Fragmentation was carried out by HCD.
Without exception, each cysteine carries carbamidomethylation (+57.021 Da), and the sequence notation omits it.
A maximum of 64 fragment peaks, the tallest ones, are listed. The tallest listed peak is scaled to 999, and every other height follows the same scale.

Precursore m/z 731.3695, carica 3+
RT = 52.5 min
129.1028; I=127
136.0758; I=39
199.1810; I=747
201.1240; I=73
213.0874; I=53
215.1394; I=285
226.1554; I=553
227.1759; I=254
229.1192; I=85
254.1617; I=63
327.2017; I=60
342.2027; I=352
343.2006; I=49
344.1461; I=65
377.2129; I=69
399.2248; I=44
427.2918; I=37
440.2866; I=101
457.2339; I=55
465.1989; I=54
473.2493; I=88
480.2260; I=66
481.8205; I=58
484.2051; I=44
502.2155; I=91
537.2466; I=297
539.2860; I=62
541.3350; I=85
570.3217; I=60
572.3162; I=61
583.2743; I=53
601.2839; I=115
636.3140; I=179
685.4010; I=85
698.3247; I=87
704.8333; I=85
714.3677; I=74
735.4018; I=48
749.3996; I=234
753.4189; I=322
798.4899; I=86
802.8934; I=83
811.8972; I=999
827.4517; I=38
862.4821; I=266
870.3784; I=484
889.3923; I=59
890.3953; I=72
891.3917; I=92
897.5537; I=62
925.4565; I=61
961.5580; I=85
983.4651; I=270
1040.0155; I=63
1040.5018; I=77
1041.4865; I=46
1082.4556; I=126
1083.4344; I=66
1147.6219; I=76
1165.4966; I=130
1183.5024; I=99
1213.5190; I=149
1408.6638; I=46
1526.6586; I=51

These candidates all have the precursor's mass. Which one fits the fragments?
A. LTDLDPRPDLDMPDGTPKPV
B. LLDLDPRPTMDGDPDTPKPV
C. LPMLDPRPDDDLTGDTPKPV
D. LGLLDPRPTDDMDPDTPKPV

Select B (LLDLDPRPTMDGDPDTPKPV). Matched b and y ions: 4 for A, 13 for B, 5 for C and 6 for D.

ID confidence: near certain
Peak assignments: 199.1810 [a2], 201.1240 [int LD-28], 213.0874 [int DP], 215.1394 [y2], 226.1554 [int PK], 227.1759 [b2], 229.1192 [int LD], 254.1617 [int PR], 327.2017 [int TPK], 342.2027 [b3], 344.1461 [int DLD], 377.2129 [y7(2+)], 440.2866 [y4], 539.2860 [int PDTPK], 541.3350 [y5], 570.3217 [b5], 735.4018 [y7-18], 753.4189 [y7], 802.8934 [y15-18(2+)], 811.8972 [y15(2+)], 925.4565 [y9], 983.4651 [y18(2+)], 1040.0155 [y19(2+)], 1040.5018 [y10]